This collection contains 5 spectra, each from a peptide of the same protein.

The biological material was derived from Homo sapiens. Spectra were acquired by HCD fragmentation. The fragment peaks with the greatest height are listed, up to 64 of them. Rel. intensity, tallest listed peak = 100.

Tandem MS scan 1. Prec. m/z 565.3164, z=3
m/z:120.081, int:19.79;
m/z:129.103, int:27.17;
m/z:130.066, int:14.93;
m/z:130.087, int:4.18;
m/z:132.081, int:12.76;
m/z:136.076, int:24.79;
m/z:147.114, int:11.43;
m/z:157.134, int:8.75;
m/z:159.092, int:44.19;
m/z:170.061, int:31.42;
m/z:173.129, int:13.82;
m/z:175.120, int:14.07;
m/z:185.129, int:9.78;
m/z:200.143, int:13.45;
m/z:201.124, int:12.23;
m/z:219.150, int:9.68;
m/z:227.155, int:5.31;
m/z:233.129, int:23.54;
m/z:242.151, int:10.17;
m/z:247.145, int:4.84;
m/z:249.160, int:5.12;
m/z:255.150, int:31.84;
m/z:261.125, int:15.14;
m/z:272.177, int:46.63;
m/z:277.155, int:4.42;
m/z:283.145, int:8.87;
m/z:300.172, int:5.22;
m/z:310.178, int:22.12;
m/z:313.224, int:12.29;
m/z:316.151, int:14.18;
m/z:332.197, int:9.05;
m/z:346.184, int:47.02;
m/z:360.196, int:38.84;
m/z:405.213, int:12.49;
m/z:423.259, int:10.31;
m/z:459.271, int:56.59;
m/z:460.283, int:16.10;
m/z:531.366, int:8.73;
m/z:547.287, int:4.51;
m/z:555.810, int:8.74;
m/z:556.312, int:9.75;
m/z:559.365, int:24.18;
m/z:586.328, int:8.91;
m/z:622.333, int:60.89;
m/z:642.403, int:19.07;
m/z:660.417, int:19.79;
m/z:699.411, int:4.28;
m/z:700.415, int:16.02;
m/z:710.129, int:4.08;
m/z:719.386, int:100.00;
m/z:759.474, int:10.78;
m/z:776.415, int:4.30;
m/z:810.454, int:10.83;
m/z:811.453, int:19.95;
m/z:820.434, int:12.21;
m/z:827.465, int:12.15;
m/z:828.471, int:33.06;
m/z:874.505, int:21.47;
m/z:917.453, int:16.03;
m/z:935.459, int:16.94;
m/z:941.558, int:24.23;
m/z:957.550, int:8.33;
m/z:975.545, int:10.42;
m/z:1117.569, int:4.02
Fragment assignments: y6 (719.386), y5 (622.333), y4 (459.271), y3 (346.184), y6++ (360.196), imm Y (136.076), b5 (559.365), int PY-CO (233.129), b8 (874.505), imm F (120.081), b6 (660.417), b6-H2O (642.403), y8 (935.459), y8-H2O (917.453), int PY (261.125), int TVD (316.151), y1 (175.120), int VT-CO (173.129), b2 (200.143), b3 (313.224), int VT (201.124), y7 (820.434), b7 (759.474), b9 (975.545), int AI (185.129), int FV-CO (219.150), int AIF (332.197), int AI-CO (157.134), a5 (531.366), b9-H2O (957.550), int YL-CO (249.160), int FV (247.145), int YL (277.155), y10-H2O (1117.569)
Putative peptide: KAIFVTVDTPYLGNR (almost certain)

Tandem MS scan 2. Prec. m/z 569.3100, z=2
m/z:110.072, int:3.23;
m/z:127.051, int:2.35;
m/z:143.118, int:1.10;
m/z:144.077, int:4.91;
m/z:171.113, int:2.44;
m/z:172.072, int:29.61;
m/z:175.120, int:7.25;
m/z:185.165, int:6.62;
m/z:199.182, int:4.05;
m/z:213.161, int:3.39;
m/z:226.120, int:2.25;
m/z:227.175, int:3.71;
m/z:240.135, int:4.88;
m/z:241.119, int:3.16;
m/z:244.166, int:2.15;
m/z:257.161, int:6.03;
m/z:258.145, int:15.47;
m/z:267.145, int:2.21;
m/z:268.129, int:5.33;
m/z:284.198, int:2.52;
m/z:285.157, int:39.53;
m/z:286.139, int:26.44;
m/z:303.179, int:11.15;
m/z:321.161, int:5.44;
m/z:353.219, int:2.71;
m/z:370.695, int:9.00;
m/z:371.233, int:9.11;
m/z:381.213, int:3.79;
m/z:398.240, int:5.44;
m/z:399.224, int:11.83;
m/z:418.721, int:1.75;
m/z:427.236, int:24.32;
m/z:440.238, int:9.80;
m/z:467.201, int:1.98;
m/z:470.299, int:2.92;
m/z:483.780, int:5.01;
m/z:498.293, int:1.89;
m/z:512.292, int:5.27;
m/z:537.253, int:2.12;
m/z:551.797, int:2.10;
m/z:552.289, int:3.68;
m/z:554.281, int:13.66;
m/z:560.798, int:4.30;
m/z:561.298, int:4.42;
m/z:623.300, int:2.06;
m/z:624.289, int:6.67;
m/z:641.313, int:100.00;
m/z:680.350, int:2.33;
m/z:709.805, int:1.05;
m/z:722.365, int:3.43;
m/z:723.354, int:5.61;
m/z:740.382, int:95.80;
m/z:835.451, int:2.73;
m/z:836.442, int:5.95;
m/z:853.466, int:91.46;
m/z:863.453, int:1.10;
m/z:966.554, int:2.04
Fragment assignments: y6 (641.313), y7 (740.382), y8 (853.466), b3 (285.157), b2 (172.072), y8++ (427.236), y5 (554.281), y3 (303.179), y4 (440.238), y7++ (370.695), y1 (175.120), y6-NH3 (624.289), int LV-CO (185.165), a3 (257.161), y8-NH3 (836.442), y7-NH3 (723.354), b4 (398.240), y6++ (321.161), b3-NH3 (268.129), y10++ (512.292), y9++ (483.780), a2 (144.077), precursor-NH3++ 13C (561.298), precursor-NH3++ (560.798), int IL-CO (199.182), b4-NH3 (381.213), int IL (227.175), y7-H2O (722.365), int LV (213.161), imm H (110.072), b8 (835.451), int GIL (284.198), int GI (171.113), b3-H2O (267.145), y5-NH3 (537.253), y6-H2O (623.300), y9 (966.554), y8-NH3++ (418.721), int GI-CO (143.118)
Putative peptide: NGILVSNHGAR (almost certain)

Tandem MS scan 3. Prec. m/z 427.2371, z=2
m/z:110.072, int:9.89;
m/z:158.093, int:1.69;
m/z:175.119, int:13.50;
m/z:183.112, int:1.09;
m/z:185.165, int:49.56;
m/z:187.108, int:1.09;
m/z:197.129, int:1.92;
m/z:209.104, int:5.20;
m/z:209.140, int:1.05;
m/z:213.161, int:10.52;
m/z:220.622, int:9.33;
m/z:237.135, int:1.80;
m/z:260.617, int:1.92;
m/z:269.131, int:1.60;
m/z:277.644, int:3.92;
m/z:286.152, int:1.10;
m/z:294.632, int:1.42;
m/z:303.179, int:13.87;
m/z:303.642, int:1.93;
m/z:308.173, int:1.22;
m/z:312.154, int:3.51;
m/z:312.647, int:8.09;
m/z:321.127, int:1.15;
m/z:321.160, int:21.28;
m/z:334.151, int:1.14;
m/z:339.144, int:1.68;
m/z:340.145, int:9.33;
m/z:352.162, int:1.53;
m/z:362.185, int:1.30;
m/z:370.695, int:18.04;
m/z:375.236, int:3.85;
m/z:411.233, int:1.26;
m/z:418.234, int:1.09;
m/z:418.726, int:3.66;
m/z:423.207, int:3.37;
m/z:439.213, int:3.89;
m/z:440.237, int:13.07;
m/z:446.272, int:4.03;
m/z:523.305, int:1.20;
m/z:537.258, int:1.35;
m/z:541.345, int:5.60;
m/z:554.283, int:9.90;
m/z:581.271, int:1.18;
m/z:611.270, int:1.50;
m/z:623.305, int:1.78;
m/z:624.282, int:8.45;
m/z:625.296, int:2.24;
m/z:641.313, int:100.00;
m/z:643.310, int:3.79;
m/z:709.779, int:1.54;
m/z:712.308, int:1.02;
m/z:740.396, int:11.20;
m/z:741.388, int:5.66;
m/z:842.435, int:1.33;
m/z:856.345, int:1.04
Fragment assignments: y6 (641.313), a2 (185.165), y6++ (321.160), y7++ (370.695), y3 (303.179), y1 (175.119), y4 (440.237), b2 (213.161), y5 (554.283), imm H (110.072), y4++ (220.622), y6-NH3 (624.282), y6-NH3++ (312.647), y5++ (277.644), precursor-NH3++ (418.726), y6-H2O++ (312.154), y4-NH3 (423.207), y6-H2O (623.305), y1-NH3 (158.093), int SNH (339.144), y5-NH3++ (269.131), y5-NH3 (537.258), y7-NH3++ (362.185), y3-NH3 (286.152), int VS (187.108), precursor-H2O++ (418.234)
Putative peptide: LVSNHGAR (almost certain)

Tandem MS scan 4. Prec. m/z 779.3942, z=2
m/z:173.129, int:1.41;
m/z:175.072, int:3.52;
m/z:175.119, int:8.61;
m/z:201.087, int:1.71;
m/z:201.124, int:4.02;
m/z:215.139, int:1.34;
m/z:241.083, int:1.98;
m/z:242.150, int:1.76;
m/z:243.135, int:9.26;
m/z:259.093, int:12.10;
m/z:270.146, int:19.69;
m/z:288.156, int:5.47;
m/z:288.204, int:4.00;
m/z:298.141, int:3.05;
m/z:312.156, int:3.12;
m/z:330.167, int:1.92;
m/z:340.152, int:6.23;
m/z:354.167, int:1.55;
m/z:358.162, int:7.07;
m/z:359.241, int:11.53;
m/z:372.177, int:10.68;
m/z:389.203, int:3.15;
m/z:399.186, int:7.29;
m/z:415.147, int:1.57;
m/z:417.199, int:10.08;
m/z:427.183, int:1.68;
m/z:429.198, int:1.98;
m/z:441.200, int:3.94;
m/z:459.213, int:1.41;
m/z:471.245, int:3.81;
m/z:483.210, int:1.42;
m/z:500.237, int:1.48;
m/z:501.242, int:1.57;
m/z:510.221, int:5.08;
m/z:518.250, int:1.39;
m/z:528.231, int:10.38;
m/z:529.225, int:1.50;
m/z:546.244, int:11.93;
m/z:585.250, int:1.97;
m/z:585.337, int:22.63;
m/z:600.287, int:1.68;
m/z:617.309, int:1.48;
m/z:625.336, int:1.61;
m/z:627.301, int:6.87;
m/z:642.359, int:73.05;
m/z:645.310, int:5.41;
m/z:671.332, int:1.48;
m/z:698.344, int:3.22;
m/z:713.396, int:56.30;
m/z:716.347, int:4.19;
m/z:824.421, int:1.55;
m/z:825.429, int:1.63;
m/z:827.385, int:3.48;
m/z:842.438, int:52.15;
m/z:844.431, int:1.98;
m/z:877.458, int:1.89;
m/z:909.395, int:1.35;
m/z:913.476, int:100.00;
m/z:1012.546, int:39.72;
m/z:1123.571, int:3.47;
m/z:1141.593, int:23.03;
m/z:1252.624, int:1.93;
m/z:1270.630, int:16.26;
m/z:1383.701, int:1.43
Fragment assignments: y9 (913.476), y6 (642.359), y7 (713.396), y8 (842.438), y10 (1012.546), y11 (1141.593), y5 (585.337), b3-H2O (270.146), y12 (1270.630), int EE (259.093), b5 (546.244), y3 (359.241), int IEE (372.177), b5-H2O (528.231), b4 (417.199), int IE (243.135), y1 (175.119), b4-H2O (399.186), int EEV (358.162), b6-H2O (627.301), int EEV-H2O (340.152), b3 (288.156), b6 (645.310), b7 (716.347), int SI (201.124), y2 (288.204), int IEEV (471.245), b2 (175.072), b8-H2O (827.385), y11-H2O (1123.571), a4 (389.203), int SIE-H2O (312.156), int PEA (298.141), int EEVA (429.198), int EE-H2O (241.083), y12-H2O (1252.624), int SIE (330.167), int AE (201.087), y8-H2O 13C (825.429), y6-NH3 (625.336), y8-H2O (824.421), int IEE-H2O (354.167), int SIEE (459.213), int SI-CO (173.129), a5 (518.250), int IE-CO (215.139)
Putative peptide: SSIEEVAEAGPEALR (almost certain)

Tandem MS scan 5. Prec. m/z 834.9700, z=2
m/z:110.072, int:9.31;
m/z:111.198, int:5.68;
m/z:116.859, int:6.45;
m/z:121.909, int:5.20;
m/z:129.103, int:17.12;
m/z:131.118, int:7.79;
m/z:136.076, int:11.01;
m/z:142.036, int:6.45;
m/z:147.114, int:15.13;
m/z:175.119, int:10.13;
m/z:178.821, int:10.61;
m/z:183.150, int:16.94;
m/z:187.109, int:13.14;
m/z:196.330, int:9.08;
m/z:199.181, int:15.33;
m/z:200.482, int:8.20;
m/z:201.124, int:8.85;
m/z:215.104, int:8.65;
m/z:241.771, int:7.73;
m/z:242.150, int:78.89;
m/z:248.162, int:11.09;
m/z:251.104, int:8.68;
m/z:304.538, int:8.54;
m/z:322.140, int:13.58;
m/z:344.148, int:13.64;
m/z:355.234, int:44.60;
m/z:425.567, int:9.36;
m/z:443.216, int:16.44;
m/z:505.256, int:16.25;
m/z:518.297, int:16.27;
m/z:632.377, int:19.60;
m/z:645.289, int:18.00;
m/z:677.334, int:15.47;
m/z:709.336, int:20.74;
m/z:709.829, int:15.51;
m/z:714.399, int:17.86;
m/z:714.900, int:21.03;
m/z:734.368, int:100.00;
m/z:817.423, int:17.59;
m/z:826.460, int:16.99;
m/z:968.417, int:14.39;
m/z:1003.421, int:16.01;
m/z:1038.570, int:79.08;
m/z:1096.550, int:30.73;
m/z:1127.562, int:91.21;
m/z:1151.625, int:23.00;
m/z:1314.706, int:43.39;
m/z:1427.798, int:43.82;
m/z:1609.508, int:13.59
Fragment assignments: y8 (1038.570), b2 (242.150), b3 (355.234), y11 (1427.798), y10 (1314.706), y9 (1151.625), y11++ 13C (714.900), y5 (632.377), y11++ (714.399), y1-H2O (129.103), precursor-NH3++ (826.460), b4 (518.297), y1 (147.114), y2 (248.162), imm Y (136.076), int VT (201.124)
Putative peptide: LQLYIYKDREVTK (almost certain)

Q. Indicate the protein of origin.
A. 2-Hydroxyacid oxidase 1 (HAO1, Q9UJM8).

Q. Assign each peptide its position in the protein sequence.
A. SSIEEVAEAGPEALR (113-127), LQLYIYKDREVTK (129-141), KAIFVTVDTPYLGNR (153-167), NGILVSNHGAR (253-263), LVSNHGAR (256-263).

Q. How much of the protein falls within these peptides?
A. Coverage: 54 of 370 residues, 15%.